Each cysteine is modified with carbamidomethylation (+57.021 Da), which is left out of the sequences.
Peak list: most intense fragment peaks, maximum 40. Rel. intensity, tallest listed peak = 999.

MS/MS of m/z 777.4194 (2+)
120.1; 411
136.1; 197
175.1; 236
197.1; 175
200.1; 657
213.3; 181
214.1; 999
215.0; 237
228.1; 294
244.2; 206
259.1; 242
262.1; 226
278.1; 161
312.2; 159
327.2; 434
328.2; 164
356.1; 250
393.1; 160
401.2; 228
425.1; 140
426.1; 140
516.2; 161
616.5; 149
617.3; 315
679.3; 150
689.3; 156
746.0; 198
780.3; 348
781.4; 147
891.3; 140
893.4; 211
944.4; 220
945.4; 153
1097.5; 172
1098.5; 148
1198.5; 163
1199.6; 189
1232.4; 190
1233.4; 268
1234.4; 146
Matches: {"NLQTGFITYLQQK": 0.99}
PTMs: none; Monoisotopic mass: 1552.8249 Da; Share of listed intensity explained: 35%; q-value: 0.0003; Measured neutral mass: 1552.824 Da
Interpreted peaks: y4+ = 516.2 | y5+ = 679.3 | y6+ = 780.3 | y7+ = 893.4 | y9+ = 1097.5 | y10+ = 1198.5 | b2+ = 228.1 | b3+ = 356.1 | a2+ = 200.1 | imm. F = 120.1 | imm. Y = 136.1 | y6+ 13C = 781.4 | y9+ 13C = 1098.5

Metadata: Species in the dataset: Drosophila melanogaster and Homo sapiens. Recorded for this sample: strain: S2. Peptides were produced with trypsin as the protease. The mass spectrometer used for acquisition was Orbitrap Fusion. Expect fragment mass errors of up to 0.5 m/z.